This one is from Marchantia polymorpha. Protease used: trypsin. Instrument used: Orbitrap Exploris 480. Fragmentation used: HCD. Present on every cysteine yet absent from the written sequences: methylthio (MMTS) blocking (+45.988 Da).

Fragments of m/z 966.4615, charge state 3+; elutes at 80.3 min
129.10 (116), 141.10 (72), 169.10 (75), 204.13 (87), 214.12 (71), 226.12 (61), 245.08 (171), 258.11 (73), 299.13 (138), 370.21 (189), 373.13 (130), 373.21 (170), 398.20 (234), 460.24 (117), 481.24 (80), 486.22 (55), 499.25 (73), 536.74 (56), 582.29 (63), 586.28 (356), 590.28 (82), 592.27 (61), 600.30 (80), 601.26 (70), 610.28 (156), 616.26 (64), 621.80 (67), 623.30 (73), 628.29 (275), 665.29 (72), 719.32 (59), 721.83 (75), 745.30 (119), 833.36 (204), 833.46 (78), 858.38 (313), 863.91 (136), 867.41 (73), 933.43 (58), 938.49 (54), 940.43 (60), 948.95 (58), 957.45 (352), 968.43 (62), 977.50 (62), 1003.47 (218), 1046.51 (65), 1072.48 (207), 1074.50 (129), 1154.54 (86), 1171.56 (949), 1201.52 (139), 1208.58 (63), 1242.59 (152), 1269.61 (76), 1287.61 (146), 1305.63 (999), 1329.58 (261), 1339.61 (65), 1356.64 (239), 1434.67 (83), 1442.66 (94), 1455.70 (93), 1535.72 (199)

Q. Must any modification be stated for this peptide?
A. Negative.

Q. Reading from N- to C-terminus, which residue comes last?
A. Lysine, symbol K.

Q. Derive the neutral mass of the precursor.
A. 2896.363 Da. Working: subtract the proton mass 1.00728 from the m/z, then multiply by 3.

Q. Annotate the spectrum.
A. y11 = 1171.56 | y11^2+ = 586.28 | b8 = 957.45 | b7 = 858.38 | b11 = 1329.58 | y13 = 1356.64 | y9 = 1003.47 | b9 = 1072.48 | y7 = 833.36 | int ED = 245.08 | y12 = 1242.59 | b10 = 1201.52 | b15^2+ = 863.91 | int NEE = 373.13 | y10 = 1074.50 | b6 = 745.30 | y1-18 = 129.10 | b12 = 1442.66 | y14 = 1455.70 | y2 = 204.13 | b21^2+ = 1154.54 | y5 = 590.28 | b12^2+ = 721.83 | int AP = 169.10 | int EQ = 258.11 | b11^2+ = 665.29 | int AP-28 = 141.10 | int VN = 214.12 | b10^2+ = 601.26 | y12^2+ = 621.80 | y13-17 = 1339.61 | b5 = 616.26 | int PAGINE = 582.29 | b2-17 = 226.12 | y6 = 719.32 | b9^2+ = 536.74 | int DEQL = 486.22

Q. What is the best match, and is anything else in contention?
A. KNEEDEIVDEQLVNAPAGINEQEEGK
Confidence: high

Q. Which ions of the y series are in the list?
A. y2, y5, y6, y7, y9, y10, y11, y12, y13 and y14.

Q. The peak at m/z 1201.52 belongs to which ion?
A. The peak at m/z 1201.52 comes from b10, that is, the first 10 residues (KNEEDEIVDE), charge 1+.

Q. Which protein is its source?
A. Uncharacterized protein (AXG93_163s1270, A0A176VCA7), residues 174 to 199.

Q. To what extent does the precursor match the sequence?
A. The error is +1.8 ppm relative to the theoretical m/z of 966.4597.